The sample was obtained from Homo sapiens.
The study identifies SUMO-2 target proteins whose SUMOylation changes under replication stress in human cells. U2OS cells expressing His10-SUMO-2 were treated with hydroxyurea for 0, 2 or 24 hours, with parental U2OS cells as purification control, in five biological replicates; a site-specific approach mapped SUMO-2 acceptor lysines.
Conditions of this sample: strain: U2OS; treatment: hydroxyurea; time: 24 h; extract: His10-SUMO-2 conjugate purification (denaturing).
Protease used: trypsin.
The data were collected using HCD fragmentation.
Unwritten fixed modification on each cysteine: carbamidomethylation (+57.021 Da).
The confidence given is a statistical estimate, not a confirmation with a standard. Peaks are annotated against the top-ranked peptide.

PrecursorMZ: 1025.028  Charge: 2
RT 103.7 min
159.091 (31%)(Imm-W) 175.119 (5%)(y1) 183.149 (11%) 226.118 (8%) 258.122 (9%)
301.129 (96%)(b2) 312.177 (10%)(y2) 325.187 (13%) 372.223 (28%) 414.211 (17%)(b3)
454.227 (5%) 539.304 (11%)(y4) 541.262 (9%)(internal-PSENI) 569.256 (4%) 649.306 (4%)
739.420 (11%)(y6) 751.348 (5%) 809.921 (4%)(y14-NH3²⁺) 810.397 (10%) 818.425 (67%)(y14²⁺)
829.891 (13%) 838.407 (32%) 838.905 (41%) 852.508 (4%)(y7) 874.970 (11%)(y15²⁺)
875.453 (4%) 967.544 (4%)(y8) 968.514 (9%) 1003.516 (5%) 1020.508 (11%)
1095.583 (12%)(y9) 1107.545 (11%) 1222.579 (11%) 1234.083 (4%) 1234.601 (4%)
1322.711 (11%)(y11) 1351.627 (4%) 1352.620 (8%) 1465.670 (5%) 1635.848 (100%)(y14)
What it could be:
1) (carb)-AWIPSENIQDITVNIHR (confidence 0.99)
Modified residues: carbamylation on the N-terminus; Molecular formula: C90H141N27O28; Matched intensity: 61%; Cleavages seen: 10 of 16; Protein: Zinc finger MYND domain-containing protein 11 (ZMYND11, Q15326); Position in protein: 318-334; Taxon: Homo sapiens; Neutral mass: 2048.041 Da
Another precursor seems to contribute: CVLPLNEDSPLM(ox)YQPQK (2+), giving 372.223 y3, 1107.545 y9, 1222.579 y10, 1351.627 y11, 1465.670 y12